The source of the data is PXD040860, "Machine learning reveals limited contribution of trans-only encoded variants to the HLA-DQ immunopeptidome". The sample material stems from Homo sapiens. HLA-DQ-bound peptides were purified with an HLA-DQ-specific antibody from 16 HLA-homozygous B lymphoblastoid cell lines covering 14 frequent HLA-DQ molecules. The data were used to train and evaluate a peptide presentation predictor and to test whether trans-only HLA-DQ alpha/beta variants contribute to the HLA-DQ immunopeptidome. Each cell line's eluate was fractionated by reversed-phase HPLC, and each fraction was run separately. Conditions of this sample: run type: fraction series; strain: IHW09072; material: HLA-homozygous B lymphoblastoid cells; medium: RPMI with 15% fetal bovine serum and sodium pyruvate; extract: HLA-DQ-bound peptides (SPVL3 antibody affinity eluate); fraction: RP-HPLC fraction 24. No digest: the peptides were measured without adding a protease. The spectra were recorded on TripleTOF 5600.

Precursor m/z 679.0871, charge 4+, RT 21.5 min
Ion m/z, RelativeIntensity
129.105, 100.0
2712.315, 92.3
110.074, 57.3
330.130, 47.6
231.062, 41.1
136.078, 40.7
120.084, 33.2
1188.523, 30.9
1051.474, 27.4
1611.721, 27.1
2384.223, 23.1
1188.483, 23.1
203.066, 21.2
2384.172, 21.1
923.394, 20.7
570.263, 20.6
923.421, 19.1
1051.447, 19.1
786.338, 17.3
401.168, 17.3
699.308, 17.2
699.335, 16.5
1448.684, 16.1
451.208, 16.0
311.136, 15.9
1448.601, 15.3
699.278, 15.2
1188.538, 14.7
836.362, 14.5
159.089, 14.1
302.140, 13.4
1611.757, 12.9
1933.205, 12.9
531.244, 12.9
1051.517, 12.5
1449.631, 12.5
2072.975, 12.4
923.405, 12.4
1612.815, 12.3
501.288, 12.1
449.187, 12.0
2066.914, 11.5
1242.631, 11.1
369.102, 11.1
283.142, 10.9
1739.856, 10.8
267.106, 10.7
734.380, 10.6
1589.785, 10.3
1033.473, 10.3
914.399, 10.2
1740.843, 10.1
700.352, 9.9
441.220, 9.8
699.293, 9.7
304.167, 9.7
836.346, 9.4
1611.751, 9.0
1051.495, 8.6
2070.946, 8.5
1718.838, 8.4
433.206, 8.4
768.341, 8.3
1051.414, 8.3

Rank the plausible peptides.
DDVALKNFAKYFLHQSHEEREH
Est. probability: 99%

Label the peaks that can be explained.
immonium H = 110.07 | immonium Y = 136.08 | a2 = 203.07 | b2 = 231.06 | y2-H2O = 267.11 | a3 = 302.14 | b3 = 330.13 | b4 = 401.17 | y3 = 441.22 | y4 = 570.26 | y5 = 699.31 | y6 = 836.36 | y7 = 923.39 | y8 = 1051.45 | y9 = 1188.52 | y11 = 1448.68 | y12 = 1611.72 | y13 = 1739.86 | y13 isotope = 1740.84 | y19 = 2384.17

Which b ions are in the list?
b2, b3 and b4.

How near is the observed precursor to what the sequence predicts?
The mass error is +5.5 ppm, as the calculated m/z is 679.0834.